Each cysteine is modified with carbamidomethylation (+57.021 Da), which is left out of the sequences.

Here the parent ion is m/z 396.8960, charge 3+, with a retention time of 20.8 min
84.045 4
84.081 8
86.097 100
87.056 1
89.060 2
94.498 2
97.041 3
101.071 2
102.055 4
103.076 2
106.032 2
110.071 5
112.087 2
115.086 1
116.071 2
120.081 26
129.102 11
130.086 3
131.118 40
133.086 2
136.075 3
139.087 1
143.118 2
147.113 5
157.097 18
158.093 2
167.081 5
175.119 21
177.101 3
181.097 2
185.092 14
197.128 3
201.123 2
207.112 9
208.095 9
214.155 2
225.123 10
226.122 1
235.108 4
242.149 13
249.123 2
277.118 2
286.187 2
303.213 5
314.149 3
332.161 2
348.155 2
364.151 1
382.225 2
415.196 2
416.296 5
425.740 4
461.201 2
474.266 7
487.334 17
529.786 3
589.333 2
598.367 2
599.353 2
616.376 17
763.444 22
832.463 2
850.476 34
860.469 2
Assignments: {"imm(E-H2O)": 84.05, "imm(K-NH3)": 84.08, "imm(L/I)": 86.10, "imm(Q)": 101.07, "imm(E)": 102.06, "imm(R-NH3)": 112.09, "imm(F)": 120.08, "internal PS-CO": 157.10, "y1-NH3": 158.09, "internal PS-H2O": 167.08, "y1": 175.12, "internal PS": 185.09, "internal SF-CO": 207.11, "a2": 214.16, "b2-NH3": 225.12, "internal SF": 235.11, "b2": 242.15, "internal FE-CO": 249.12, "internal FE": 277.12, "y2-NH3": 286.19, "y2": 303.21, "internal PSF-H2O": 314.15, "internal PSF": 332.16, "internal FEA": 348.16, "internal SFE": 364.15, "y6 2+": 382.23, "y3": 416.30, "y7 2+": 425.74, "internal PSFE": 461.20, "y8 2+": 474.27, "y4": 487.33, "y9-NH3 2+": 529.79, "y5-H2O": 598.37, "y5-NH3": 599.35, "y5": 616.38, "y6": 763.44, "y7-H2O": 832.46, "y7": 850.48}
Potential peptides:
1) LQPSFEALKR - confident
Formula: C54H89N15O15
Matched intensity: 77%
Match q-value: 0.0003
Protein: Microtubule-actin cross-linking factor 1, isoforms 6/7 (MACF1, O94854)
Taxon: Homo sapiens
Measured neutral mass: 1187.666 Da
Order taken from the database: L1-Q2

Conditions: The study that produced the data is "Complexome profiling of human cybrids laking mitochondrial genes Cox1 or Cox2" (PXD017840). Taxonomy: Homo sapiens. Sample details: run type: fraction series; strain: 143B osteosarcoma-derived cybrid; genotype: lacking mitochondrial MT-CO2 (Cox2); extract: blue-native gel slice, in-gel tryptic digest; fraction: 36. Digested with trypsin. These are HCD spectra acquired on Q Exactive.